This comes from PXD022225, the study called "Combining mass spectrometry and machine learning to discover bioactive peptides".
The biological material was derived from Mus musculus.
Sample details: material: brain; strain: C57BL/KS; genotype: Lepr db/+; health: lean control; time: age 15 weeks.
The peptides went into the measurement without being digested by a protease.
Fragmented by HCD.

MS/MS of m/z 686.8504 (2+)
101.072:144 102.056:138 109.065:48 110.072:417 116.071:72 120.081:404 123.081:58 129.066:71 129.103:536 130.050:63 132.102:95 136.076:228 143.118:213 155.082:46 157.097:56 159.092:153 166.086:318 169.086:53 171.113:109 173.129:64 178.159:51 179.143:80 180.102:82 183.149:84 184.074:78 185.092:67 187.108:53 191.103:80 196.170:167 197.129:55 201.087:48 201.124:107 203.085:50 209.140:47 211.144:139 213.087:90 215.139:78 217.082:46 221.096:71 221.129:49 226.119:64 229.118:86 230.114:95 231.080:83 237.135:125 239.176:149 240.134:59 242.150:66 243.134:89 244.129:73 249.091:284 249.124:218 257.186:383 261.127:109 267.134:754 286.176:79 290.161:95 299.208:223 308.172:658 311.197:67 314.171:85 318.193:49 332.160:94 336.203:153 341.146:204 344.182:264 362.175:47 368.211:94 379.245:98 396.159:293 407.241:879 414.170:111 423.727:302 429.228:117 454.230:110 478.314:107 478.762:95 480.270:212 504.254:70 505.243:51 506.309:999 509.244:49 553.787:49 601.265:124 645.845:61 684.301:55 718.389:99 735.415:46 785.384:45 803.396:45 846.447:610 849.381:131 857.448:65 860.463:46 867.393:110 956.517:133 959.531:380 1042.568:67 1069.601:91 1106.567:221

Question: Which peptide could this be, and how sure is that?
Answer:
  AVHVVPDQLM(+15.99)TF (0.99)

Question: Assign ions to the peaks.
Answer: Q immonium = 101.07, H immonium = 110.07, F immonium = 120.08, a2 = 143.12, y1 = 166.09, b2 = 171.11, internal PD-CO = 185.09, internal VP = 197.13, internal VH-CO = 209.14, internal PD = 213.09, internal M(+15.99)T-CO = 221.10, internal M(+15.99)T-H2O = 231.08, internal VH = 237.14, internal QL = 242.15, internal M(+15.99)T = 249.09, y2-H2O = 249.12, internal LM(+15.99) = 261.13, y2 = 267.13, b3-H2O = 290.16, b3 = 308.17, internal VHV = 336.20, internal PDQ = 341.15, internal LM(+15.99)T = 362.18, a4 = 379.25, y3-H2O = 396.16, b4 = 407.24, y3 = 414.17, b8 2+ = 423.73, internal PDQL = 454.23, a5 = 478.31, b9 2+ = 480.27, b5 = 506.31, y4-H2O = 509.24, b10 2+ = 553.79, internal PDQLM(+15.99) = 601.27, b7 = 718.39, y7-CH4SO = 803.40, b8 = 846.45, y7-H2O = 849.38, y7 = 867.39, b9 = 959.53, b10-CH4SO = 1042.57, b10 = 1106.57

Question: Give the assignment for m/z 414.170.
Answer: The signal at m/z 414.170 corresponds to y3, namely the last 3 residues (MTF), charge 1+.